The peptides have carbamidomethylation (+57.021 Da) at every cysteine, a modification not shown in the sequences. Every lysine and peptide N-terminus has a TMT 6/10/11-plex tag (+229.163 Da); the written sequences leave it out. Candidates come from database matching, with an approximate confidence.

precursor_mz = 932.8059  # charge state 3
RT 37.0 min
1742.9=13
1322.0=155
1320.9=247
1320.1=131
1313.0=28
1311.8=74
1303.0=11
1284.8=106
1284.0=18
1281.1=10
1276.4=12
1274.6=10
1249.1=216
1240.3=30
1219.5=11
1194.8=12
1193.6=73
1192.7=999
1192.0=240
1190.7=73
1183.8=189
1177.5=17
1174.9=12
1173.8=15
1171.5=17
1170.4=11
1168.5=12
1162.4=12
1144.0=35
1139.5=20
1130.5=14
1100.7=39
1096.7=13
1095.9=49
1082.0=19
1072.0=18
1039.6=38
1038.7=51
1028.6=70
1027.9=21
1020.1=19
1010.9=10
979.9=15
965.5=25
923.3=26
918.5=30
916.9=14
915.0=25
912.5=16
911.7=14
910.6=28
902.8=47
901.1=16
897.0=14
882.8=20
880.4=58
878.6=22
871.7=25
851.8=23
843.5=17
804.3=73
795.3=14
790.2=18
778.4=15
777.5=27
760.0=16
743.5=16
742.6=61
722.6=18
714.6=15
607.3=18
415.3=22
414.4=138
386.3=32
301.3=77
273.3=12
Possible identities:
#1 ALPSGSPAQGPSGNRPQSTGLSCQGR	99%
Modified residues: only the fixed ones
Chemical formula: C111[13C]4H191N38[15N]O40S
Calculated monoisotopic mass: 2795.3936 Da
From protein: PHD and RING finger domain-containing protein 1 (PHRF1, Q9P1Y6)
Organism: Homo sapiens
Residues the ladder does not order: S4-S6, P7-A8, P11-R15, P16-Q17, G20-G25
Assigned peaks: 301.3 = b1+, 386.3 = a2+, 414.4 = b2+, 415.3 = b2+ M+1, 742.6 = b6+, 743.5 = b6+ M+1, 777.5 = y7+, 778.4 = y7+ M+1, 804.3 = b15++, 851.8 = y16++, 878.6 = y8+, 910.6 = b8+, 911.7 = b8+ M+1, 965.5 = y9+, 1027.9 = y20++, 1038.7 = b9+, 1039.6 = b9+ M+1, 1144.0 = y23++, 1183.8 = y24-NH3++, 1190.7 = y11+, 1192.0 = y24++, 1311.8 = b25++

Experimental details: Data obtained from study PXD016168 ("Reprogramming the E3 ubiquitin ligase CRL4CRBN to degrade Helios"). The biological material was derived from Homo sapiens. Sample conditions: run type: fraction series; strain: Jurkat; material: cells; health: T-cell acute lymphoblastic leukemia cell line; time: 4 hours; tmt channels: vehicle (DMSO) x3, ALV1 1 µM, ALV2 1 µM; fraction: 18. enzyme=trypsin. Instrument: Orbitrap Fusion Lumos; fragmentation: CID. Fragment tolerance: 0.5 m/z.